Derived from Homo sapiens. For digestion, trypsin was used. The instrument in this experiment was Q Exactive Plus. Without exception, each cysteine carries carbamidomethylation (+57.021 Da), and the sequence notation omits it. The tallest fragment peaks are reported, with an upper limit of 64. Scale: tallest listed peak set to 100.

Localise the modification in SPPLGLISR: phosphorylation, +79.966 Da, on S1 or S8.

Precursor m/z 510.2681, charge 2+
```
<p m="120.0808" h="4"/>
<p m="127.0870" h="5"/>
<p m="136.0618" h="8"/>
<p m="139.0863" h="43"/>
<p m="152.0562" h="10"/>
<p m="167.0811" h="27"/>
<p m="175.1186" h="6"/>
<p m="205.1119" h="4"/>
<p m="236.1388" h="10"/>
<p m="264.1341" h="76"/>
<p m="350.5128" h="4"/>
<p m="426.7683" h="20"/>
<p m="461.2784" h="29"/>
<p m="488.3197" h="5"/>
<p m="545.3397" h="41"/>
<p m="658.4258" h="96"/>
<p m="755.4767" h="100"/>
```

S1, not S8, is consistent with y5 at 545.3397, y6 at 658.4258 and y7 at 755.4767. The site is S1, that is, S[+79.9663]PPLGLISR.

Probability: 99%
Fragment ions: 175.1186 y1 | 488.3197 y4 | 545.3397 y5 | 658.4258 y6 | 755.4767 y7 | 426.7683 y8(2+) | 167.0811 b2-98 | 264.1341 b3-98 | 461.2784 p-98(2+)